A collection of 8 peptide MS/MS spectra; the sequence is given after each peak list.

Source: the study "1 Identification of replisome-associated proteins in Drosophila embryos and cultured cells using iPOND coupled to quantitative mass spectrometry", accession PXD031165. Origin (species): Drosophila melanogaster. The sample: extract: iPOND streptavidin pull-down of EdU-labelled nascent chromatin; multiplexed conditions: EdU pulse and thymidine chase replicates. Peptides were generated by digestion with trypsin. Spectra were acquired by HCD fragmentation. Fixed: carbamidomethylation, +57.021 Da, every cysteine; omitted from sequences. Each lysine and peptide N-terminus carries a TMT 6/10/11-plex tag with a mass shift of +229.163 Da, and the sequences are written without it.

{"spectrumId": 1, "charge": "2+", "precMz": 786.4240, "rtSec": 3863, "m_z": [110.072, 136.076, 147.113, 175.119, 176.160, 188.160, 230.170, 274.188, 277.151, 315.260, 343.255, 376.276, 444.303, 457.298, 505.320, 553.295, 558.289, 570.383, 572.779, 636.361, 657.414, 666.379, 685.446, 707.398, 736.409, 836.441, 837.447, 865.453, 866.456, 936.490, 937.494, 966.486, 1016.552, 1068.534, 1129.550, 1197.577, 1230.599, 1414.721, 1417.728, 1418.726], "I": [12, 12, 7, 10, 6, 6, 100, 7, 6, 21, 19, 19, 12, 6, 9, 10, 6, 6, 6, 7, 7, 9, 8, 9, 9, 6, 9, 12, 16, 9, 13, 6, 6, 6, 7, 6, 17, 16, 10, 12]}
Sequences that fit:
  ITYEEAMEK: 0.99
PTMs: only the fixed ones; Calculated monoisotopic mass: 1570.8318 Da; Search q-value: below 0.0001; Protein: Aspartyl-tRNA synthetase, mitochondrial, isoform D (AspRS-m, M9PDL2); Organism: Drosophila melanogaster
Fragment matches:
376.276 → y1
505.320 → y2
636.361 → y3
707.398 → y4
836.441 → y5
343.255 → b1
444.303 → b2
736.409 → b4
865.453 → b5
936.490 → b6
315.260 → a1
136.076 → immonium Y
230.170 → cleaved tag

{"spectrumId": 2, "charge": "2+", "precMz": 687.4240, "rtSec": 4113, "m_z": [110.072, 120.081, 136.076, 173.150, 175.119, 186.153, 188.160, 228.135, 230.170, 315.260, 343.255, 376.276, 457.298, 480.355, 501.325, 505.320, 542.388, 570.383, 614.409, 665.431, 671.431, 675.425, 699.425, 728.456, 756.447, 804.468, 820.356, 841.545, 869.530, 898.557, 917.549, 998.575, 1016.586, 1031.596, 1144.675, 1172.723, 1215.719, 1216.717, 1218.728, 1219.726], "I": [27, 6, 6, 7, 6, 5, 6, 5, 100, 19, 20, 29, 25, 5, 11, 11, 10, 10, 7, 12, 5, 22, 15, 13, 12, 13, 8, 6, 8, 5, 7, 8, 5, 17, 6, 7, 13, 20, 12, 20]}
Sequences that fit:
  INLEGLEK: 0.99
PTMs: only the fixed ones; Calculated monoisotopic mass: 1372.8332 Da; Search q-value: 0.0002
Fragment matches:
376.276 → y1
505.320 → y2
675.425 → y4
804.468 → y5
917.549 → y6
1031.596 → y7
343.255 → b1
457.298 → b2
570.383 → b3
699.425 → b4
756.447 → b5
869.530 → b6
998.575 → b7
315.260 → a1
542.388 → a3
671.431 → a4
728.456 → a5
228.135 → internal NL
230.170 → cleaved tag

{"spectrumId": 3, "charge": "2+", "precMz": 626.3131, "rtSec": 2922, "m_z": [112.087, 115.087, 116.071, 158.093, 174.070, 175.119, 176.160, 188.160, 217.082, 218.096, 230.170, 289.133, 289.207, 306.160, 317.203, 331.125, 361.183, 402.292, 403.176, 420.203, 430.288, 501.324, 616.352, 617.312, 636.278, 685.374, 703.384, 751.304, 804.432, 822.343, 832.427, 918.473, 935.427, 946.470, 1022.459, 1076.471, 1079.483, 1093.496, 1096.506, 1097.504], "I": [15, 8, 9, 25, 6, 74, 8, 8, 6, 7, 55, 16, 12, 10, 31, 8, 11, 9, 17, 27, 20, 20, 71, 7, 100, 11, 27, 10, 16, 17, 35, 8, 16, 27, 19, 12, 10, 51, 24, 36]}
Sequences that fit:
  SLADSENMR: 0.99
PTMs: only the fixed ones; Calculated monoisotopic mass: 1250.6128 Da; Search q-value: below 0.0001
Fragment matches:
175.119 → y1
306.160 → y2
420.203 → y3
636.278 → y5
751.304 → y6
822.343 → y7
935.427 → y8
317.203 → b1
430.288 → b2
501.324 → b3
616.352 → b4
703.384 → b5
832.427 → b6
946.470 → b7
158.093 → y1-NH3
289.133 → y2-NH3
403.176 → y3-NH3
685.374 → b5-H2O
289.207 → a1
402.292 → a2
804.432 → a6
918.473 → a7
617.312 → parent-H2O^2
217.082 → internal SE
331.125 → internal SEN
112.087 → immonium R-NH3
230.170 → cleaved tag

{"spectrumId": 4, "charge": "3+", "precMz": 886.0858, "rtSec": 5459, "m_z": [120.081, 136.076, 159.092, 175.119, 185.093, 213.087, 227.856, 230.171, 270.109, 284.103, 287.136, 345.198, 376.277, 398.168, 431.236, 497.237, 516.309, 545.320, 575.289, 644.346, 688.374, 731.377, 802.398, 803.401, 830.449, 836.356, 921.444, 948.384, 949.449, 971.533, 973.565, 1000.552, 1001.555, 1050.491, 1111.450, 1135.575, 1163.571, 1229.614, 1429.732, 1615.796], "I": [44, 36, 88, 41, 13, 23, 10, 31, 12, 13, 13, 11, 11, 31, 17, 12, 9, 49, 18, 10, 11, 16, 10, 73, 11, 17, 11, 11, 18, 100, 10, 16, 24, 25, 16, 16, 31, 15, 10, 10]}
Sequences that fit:
  IGDESVGLWNFVYGDDNDQGAR: 0.90
PTMs: only the fixed ones; Calculated monoisotopic mass: 2655.2404 Da; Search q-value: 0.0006
Fragment matches:
175.119 → y1
431.236 → y4
644.346 → b4
731.377 → b5
830.449 → b6
1000.552 → b8
1429.732 → b11-H2O
120.081 → immonium F
136.076 → immonium Y
159.092 → immonium W
230.171 → cleaved tag

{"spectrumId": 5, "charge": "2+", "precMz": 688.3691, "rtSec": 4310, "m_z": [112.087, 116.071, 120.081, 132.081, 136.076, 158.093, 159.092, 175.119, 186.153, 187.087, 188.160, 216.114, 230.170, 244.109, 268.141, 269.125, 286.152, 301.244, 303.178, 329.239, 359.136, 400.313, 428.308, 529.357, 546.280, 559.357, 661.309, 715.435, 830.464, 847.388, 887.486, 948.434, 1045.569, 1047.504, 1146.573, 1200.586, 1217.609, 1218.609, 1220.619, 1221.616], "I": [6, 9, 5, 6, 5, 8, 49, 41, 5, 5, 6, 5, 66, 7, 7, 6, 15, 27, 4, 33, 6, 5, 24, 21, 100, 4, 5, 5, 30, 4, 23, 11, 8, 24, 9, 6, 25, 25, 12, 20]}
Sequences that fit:
  VVTWDGWQR: 0.99
PTMs: only the fixed ones; Calculated monoisotopic mass: 1374.7247 Da; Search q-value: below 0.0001; Protein: NADPH:adrenodoxin oxidoreductase, mitochondrial (dare, Q9V3T9); Organism: Drosophila melanogaster
Fragment matches:
175.119 → y1
303.178 → y2
546.280 → y4
661.309 → y5
847.388 → y6
948.434 → y7
1047.504 → y8
329.239 → b1
428.308 → b2
529.357 → b3
715.435 → b4
830.464 → b5
887.486 → b6
158.093 → y1-NH3
286.152 → y2-NH3
301.244 → a1
400.313 → a2
216.114 → internal GW-CO
244.109 → internal GW
359.136 → internal WDG
112.087 → immonium R-NH3
159.092 → immonium W
230.170 → cleaved tag

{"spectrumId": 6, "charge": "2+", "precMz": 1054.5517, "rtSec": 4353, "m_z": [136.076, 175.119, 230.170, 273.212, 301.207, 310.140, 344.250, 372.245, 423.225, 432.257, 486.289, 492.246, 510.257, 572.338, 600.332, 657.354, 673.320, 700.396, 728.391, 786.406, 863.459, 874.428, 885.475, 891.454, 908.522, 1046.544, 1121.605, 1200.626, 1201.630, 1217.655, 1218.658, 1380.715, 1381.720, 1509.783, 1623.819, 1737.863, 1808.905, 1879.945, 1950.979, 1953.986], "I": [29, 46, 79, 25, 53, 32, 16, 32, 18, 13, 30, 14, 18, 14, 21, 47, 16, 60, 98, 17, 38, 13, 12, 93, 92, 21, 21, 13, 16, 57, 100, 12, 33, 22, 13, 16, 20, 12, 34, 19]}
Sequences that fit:
  AANNGAYPPDLSYIVSAR: 0.99
PTMs: only the fixed ones; Calculated monoisotopic mass: 2107.0901 Da; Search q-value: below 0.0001; Protein: Cytochrome c1, heme protein, mitochondrial (Cyt-c1, Q9VRL0); Organism: Drosophila melanogaster
Fragment matches:
175.119 → y1
432.257 → y4
908.522 → y8
1217.655 → y11
1380.715 → y12
301.207 → b1
372.245 → b2
486.289 → b3
600.332 → b4
657.354 → b5
728.391 → b6
891.454 → b7
1200.626 → y11-NH3
874.428 → b7-NH3
273.212 → a1
344.250 → a2
572.338 → a4
700.396 → a6
863.459 → a7
310.140 → internal PPD
423.225 → internal PPDL
510.257 → internal PPDLS
673.320 → internal PPDLSY
136.076 → immonium Y
230.170 → cleaved tag
1201.630 → y11-NH3+i

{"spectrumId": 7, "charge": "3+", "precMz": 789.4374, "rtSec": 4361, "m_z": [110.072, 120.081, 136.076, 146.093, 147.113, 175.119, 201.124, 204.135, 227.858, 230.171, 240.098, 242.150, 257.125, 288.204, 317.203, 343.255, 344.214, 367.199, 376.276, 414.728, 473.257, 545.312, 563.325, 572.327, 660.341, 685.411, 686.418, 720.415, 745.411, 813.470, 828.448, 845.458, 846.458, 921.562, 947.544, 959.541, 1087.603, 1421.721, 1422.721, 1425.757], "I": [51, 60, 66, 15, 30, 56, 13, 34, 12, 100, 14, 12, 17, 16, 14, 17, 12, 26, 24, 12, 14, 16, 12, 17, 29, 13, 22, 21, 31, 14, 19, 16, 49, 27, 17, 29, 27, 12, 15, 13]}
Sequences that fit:
  NEVIQQQAQQLQALELQR: 0.90
PTMs: only the fixed ones; Calculated monoisotopic mass: 2365.2917 Da; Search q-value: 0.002; Protein: Aluminum tubes, isoform G (alt, Q960Y8); Organism: Drosophila melanogaster
Fragment matches:
175.119 → y1
545.312 → y4
344.214 → b1
473.257 → b2
572.327 → b3
685.411 → b4
813.470 → b5
230.171 → cleaved tag

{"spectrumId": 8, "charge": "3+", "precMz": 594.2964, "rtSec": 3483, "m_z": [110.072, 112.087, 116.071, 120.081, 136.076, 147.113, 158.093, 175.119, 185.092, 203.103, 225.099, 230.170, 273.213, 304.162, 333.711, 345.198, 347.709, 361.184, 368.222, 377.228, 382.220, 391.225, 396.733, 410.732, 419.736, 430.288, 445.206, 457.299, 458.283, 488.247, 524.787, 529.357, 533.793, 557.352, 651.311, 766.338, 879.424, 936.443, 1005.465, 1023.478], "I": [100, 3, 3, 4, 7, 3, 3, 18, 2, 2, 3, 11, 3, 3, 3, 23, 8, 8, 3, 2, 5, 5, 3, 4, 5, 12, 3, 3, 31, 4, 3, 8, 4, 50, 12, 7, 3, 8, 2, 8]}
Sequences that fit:
  DIVHSGLDYTM[Oxidation]ER: 0.99
PTMs: oxidation on M11; Calculated monoisotopic mass: 1779.8664 Da; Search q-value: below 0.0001; Protein: Glutamate dehydrogenase, mitochondrial (Gdh, P54385); Organism: Drosophila melanogaster
Fragment matches:
175.119 → y1
304.162 → y2
345.198 → b1
458.283 → b2
557.352 → b3
347.709 → b4^2
391.225 → b5^2
419.736 → b6^2
533.793 → b8^2
158.093 → y1-NH3
488.247 → y4-CH4SO
651.311 → y5-CH4SO
766.338 → y6-CH4SO
879.424 → y7-CH4SO
936.443 → y8-CH4SO
1023.478 → y9-CH4SO
382.220 → b5-H2O^2
410.732 → b6-H2O^2
524.787 → b8-H2O^2
430.288 → a2
529.357 → a3
225.099 → internal HS
110.072 → immonium H
112.087 → immonium R-NH3
136.076 → immonium Y
230.170 → cleaved tag